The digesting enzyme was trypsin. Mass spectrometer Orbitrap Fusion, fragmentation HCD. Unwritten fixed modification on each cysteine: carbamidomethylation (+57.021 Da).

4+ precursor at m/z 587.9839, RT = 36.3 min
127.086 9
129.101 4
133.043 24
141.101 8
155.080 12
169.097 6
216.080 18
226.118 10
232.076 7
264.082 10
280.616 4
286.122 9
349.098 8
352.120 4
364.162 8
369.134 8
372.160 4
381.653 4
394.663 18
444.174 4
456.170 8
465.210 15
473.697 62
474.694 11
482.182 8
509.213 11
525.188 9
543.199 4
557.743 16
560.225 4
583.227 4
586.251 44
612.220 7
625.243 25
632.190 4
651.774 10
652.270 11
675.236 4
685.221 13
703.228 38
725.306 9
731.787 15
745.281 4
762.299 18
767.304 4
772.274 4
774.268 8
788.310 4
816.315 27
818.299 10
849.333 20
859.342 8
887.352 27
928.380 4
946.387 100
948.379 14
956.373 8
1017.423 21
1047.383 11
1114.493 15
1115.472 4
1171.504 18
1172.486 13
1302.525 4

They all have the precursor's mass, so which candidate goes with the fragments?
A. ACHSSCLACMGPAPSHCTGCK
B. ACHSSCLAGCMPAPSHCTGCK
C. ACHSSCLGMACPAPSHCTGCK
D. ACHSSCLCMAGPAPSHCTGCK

Result: A, ACHSSCLACMGPAPSHCTGCK.

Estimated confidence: very strong, 99%
Marked peaks: internal GP-28 = 127.086; y1-18 = 129.101; immonium C(cam) = 133.043; internal PA-28 = 141.101; internal GP = 155.080; internal PA = 169.097; internal GPA = 226.118; b2 = 232.076; internal MGP = 286.122; internal CMG = 349.098; b6(2+) = 352.120; y3 = 364.162; b3 = 369.134; y10(3+) = 372.160; y6(2+) = 381.653; b8(2+) = 444.174; b4 = 456.170; y4 = 465.210; y8(2+) = 473.697; internal PSHC = 482.182; y9(2+) = 509.213; b5-18 = 525.188; b5 = 543.199; y10(2+) = 557.743; internal PSHCT = 583.227; y11(2+) = 586.251; y5 = 625.243; y12(2+) = 651.774; y12(2+) iso1 = 652.270; a6 = 675.236; b6-18 = 685.221; b6 = 703.228; y13(2+) = 731.787; y6-17 = 745.281; y6 = 762.299; y14(2+) = 767.304; b7 = 816.315; y7 = 849.333; b8 = 887.352; y8-18 = 928.380; y8 = 946.387; y9 = 1017.423; b9 = 1047.383; y10 = 1114.493; y11 = 1171.504; y12 = 1302.525